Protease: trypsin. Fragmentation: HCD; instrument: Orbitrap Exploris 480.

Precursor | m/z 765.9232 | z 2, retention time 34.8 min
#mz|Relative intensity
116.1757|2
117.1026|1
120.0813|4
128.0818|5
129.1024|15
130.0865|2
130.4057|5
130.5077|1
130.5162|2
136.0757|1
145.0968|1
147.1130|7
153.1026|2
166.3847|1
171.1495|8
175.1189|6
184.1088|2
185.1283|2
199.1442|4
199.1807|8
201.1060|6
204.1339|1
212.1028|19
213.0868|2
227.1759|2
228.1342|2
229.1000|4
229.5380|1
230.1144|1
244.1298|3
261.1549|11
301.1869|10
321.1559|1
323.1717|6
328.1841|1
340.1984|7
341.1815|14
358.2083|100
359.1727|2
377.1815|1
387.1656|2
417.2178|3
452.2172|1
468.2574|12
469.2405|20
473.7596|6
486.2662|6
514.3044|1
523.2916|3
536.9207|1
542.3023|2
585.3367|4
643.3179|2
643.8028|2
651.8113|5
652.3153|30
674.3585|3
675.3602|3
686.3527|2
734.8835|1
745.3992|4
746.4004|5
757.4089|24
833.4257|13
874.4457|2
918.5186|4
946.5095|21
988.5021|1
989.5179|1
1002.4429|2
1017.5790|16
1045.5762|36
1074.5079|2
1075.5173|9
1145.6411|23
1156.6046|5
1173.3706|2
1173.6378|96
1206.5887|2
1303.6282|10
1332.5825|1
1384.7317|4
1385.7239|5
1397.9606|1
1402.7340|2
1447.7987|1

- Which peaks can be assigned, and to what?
  m/z 120.08: immonium F
m/z 129.10: y1-H2O
m/z 130.09: y1-NH3
m/z 147.11: y1
m/z 184.11: internal PN-CO
m/z 212.10: internal PN
m/z 228.13: internal VQ
m/z 244.13: y2-NH3
m/z 261.15: y2
m/z 340.20: y3-H2O
m/z 341.18: y3-NH3
m/z 358.21: y3
m/z 417.22: b8++
m/z 468.26: y4-H2O
m/z 469.24: y4-NH3
m/z 473.76: b9++
m/z 486.27: y4
m/z 523.29: b10++
m/z 542.30: b5
m/z 585.34: y5
m/z 686.35: b7
m/z 757.41: p-NH3++
m/z 833.43: b8
m/z 918.52: a9
m/z 946.51: b9
m/z 1017.58: a10
m/z 1045.58: b10
m/z 1145.64: a11
m/z 1156.60: b11-NH3
m/z 1173.64: b11
m/z 1384.73: b13
m/z 1385.72: b13 isotope

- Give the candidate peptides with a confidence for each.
  RVSQASGFLVQPNK [99%]